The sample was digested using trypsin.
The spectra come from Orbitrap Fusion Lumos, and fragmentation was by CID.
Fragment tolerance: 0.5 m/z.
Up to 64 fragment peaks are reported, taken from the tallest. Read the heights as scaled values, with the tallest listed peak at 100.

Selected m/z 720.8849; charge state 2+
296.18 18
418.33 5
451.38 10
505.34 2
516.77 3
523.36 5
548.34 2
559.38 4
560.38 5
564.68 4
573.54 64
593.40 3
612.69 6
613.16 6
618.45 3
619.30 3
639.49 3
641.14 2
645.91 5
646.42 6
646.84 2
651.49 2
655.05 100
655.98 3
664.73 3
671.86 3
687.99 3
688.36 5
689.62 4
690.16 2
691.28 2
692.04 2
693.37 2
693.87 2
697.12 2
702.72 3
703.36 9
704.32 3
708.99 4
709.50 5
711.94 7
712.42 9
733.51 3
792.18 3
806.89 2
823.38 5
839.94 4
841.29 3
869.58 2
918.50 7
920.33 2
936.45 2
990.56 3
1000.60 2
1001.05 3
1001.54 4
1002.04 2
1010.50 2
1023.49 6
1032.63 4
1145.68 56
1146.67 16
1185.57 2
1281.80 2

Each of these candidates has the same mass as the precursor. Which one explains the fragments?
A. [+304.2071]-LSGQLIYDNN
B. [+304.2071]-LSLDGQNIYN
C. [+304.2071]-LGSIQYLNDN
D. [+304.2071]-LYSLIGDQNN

B

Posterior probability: 99%
Assignments: 296.18 = y2+, 523.36 = y4+, 823.38 = y7+, 936.45 = y8+, 1023.49 = y9+, 418.33 = b1+, 505.34 = b2+, 618.45 = b3+, 733.51 = b4+, 1032.63 = b7+, 1145.68 = b8+, 711.94 = precursor-H2O++, 1146.67 = b8+ isotope